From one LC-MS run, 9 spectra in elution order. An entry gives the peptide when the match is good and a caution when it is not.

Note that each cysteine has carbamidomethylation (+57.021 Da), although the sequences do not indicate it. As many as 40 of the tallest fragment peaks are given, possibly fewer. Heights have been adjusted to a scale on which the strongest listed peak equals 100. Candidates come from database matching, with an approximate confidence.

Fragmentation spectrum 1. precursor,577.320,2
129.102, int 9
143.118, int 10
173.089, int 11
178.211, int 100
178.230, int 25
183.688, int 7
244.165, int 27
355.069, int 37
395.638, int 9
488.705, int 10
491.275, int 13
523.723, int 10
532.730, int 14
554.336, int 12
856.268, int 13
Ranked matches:
1) ATGQK[GG]AAPAPK | 90%
Modifications: a diglycine remnant of ubiquitin on K5
Matched intensity: 23%
Protein's organism: Homo sapiens
Precursor neutral mass: 1152.625 Da
Fragment assignments: y2 at 244.165, y9^2+ at 491.275, y6 at 554.336, b2 at 173.089, y1-H2O at 129.102

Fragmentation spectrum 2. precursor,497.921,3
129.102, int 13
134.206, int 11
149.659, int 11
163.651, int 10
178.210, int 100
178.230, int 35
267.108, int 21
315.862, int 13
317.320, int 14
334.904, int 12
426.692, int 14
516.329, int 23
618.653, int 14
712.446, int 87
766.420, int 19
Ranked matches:
1) EHCPAGQPVK[GG]VR | 90%
Modifications: a diglycine remnant of ubiquitin on K10
Matched intensity: 33%
Protein's organism: Homo sapiens
Precursor neutral mass: 1490.741 Da
Fragment assignments: y5 at 712.446, y3 at 516.329, b2 at 267.108

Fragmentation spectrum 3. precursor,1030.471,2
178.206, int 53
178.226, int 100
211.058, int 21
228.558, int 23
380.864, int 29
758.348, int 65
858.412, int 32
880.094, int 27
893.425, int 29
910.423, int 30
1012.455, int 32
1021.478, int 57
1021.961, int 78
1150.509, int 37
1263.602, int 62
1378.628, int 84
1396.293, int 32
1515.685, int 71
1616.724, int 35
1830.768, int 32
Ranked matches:
1) GTADVTHDLQEMK[GG]EESR | 90%
Modifications: a diglycine remnant of ubiquitin on K13
Matched intensity: 62%
Protein's organism: Homo sapiens
Precursor neutral mass: 2058.927 Da
Fragment assignments: y10 at 1378.628, prec-NH3^2+ at 1021.961, y11 at 1515.685, y11^2+ at 758.348, y9 at 1263.602, prec-H2O^2+ at 1021.478, y8 at 1150.509, y12 at 1616.724, y13^2+ at 858.412, b9 at 910.423, y6 at 893.425

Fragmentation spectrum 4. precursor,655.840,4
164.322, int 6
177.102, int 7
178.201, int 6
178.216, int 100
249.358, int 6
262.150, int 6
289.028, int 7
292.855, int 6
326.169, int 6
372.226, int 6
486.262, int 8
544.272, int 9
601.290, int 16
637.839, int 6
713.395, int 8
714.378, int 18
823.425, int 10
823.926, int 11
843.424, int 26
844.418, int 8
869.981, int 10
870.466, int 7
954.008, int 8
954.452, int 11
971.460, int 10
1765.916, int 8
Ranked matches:
1) DKNSVNFK[GG]NIYVLQELDNPGAK | 80%
2) DK[GG]NSVNFKNIYVLQELDNPGAK | 10%
The fragments leave the site open.
Protein's organism: Homo sapiens
Precursor neutral mass: 2619.331 Da
Fragment assignments for the first candidate: y8 at 843.424, y7 at 714.378, y6 at 601.290, y9-NH3 at 954.452, b5 at 544.272, y5 at 486.262, b10^2+ at 637.839, y4 at 372.226

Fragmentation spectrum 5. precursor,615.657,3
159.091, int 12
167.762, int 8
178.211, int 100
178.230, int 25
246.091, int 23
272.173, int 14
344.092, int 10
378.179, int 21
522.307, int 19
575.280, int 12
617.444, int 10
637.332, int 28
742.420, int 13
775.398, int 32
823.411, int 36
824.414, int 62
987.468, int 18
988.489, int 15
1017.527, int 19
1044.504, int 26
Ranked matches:
1) MNVLADALK[GG]SINNAEK | 90%
Modifications: a diglycine remnant of ubiquitin on K9
Matched intensity: 17%
Protein's organism: Homo sapiens
Precursor neutral mass: 1843.949 Da
Fragment assignments: y7 at 775.398, b2 at 246.091, y8 at 1017.527, y5 at 575.280

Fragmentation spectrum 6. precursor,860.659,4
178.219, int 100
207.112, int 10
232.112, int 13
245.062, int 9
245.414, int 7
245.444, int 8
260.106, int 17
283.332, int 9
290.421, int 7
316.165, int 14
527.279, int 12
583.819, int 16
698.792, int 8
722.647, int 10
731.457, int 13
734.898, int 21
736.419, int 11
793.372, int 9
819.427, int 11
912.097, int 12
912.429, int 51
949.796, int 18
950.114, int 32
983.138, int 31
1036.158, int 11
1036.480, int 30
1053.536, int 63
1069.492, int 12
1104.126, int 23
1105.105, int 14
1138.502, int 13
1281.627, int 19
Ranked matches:
1) FSVCVLGDQQHCDEAK[GG]AVDIPHMDIEALK | 90%
Modifications: a diglycine remnant of ubiquitin on K16
Matched intensity: 29%
Protein's organism: Homo sapiens
Precursor neutral mass: 3438.607 Da
Fragment assignments: y9 at 1053.536, y11 at 1281.627, y24^3+ at 949.796, y10^2+ at 583.819, b3-H2O at 316.165, y23^3+ at 912.097, y9^2+ at 527.279, y7 at 819.427, y26^3+ at 1036.158, a2 at 207.112

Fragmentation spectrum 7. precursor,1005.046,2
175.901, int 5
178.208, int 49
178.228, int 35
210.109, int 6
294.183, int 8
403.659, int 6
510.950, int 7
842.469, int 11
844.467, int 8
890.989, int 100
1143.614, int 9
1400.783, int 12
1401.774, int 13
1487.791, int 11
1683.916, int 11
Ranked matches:
1) DLPPVSGSIIWAK[GG]QIDR | 90%
Modifications: a diglycine remnant of ubiquitin on K13
Matched intensity: 58%
Protein's organism: Homo sapiens
Precursor neutral mass: 2008.077 Da
Fragment assignments: y15^2+ at 890.989, y11 at 1400.783, y14^2+ at 842.469, y12 at 1487.791, y14 at 1683.916, y8 at 1143.614, int(PPV) at 294.183, y6 at 844.467

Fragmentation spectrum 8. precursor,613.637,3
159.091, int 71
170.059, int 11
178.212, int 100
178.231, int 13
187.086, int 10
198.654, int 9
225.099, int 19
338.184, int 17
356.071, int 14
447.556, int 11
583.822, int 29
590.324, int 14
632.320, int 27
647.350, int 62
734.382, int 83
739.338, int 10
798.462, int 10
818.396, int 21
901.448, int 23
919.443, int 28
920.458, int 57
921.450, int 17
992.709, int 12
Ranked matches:
1) SHIFFWTWSGNSLTR | 99%
Modifications: none
Matched intensity: 63%
Protein's organism: Homo sapiens
Precursor neutral mass: 1837.889 Da
Fragment assignments: y7 at 734.382, W immonium at 159.091, y6 at 647.350, y8 at 920.458, b7 at 919.443, b5 at 632.320, b7-H2O at 901.448, b6 at 818.396, b2 at 225.099, b3 at 338.184, y5 at 590.324

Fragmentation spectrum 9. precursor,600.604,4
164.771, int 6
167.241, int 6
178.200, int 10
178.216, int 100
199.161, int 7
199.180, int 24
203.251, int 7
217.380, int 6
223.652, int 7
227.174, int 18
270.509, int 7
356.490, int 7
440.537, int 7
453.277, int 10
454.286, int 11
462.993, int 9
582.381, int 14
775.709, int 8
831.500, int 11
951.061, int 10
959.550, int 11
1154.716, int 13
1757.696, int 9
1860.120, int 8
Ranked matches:
1) ILAPSPDSLLHTPLIIK[GG]ELSK | 55%
Precursor neutral mass: 2398.387 Da
Fragment assignments: a2 at 199.180, b2 at 227.174, y9 at 1154.716, y16^2+ at 959.550, y6 at 831.500

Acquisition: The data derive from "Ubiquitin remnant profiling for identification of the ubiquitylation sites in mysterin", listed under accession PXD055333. The sample originates from Homo sapiens. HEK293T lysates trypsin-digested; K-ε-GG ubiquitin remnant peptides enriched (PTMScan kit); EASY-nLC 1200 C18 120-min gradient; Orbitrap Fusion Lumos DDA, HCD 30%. Digestion protease: trypsin. Mass spectrometer Orbitrap Fusion Lumos, fragmentation HCD.